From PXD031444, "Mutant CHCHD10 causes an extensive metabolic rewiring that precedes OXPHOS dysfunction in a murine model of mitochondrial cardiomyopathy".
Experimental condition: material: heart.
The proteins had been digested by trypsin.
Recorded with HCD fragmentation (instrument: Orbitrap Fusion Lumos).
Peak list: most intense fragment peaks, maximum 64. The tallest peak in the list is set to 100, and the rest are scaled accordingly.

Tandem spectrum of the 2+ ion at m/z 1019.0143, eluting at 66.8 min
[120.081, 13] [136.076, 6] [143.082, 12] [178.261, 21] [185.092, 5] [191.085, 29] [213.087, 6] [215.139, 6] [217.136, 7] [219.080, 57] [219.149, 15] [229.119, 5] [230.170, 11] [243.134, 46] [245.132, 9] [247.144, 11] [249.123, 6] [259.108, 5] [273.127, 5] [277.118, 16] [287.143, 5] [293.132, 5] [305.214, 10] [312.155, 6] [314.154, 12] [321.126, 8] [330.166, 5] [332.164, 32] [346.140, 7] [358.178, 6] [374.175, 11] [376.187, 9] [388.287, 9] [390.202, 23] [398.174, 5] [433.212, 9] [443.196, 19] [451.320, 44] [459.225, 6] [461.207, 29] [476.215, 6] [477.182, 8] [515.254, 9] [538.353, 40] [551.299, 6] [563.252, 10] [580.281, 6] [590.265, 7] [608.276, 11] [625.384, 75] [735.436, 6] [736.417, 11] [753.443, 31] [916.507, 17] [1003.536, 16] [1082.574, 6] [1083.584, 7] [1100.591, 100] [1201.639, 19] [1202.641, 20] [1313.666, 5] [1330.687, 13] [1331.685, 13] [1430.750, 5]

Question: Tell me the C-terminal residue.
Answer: K, lysine.

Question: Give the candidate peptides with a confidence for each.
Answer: SMLEFVETPSYQSSK[TMTpro]
Confidence: 99%

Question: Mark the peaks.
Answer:
120.081: imm F
136.076: imm Y
185.092: internal PS
191.085: a2
215.139: internal LE-CO
217.136: internal ML-CO
219.080: b2
219.149: internal FV-CO
229.119: internal VE
243.134: internal LE
245.132: internal ML
247.144: internal FV
249.123: internal EF-CO
259.108: internal EF-H2O
277.118: internal EF
305.214: intact tag
312.155: internal VET-H2O
314.154: b3-H2O
330.166: internal VET
332.164: b3
358.178: internal EFV-H2O
374.175: internal MLE
376.187: internal EFV
390.202: internal LEF
433.212: a4
443.196: b4-H2O
451.320: y1
461.207: b4
476.215: internal PSYQ
538.353: y2
580.281: a5
590.265: b5-H2O
608.276: b5
625.384: y3
735.436: y4-H2O
736.417: y4-NH3
753.443: y4
916.507: y5
1003.536: y6
1082.574: y7-H2O
1083.584: y7-H2O iso1
1100.591: y7
1201.639: y8
1202.641: y8 iso1
1313.666: y9-NH3
1330.687: y9
1331.685: y9 iso1

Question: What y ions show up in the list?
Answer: y1, y2, y3, y4, y5, y6, y7, y8 and y9.

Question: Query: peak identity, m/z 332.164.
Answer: What appears at m/z 332.164 is b3, namely the first 3 residues (SML), charge 1+.

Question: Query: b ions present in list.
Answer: b2, b3, b4 and b5.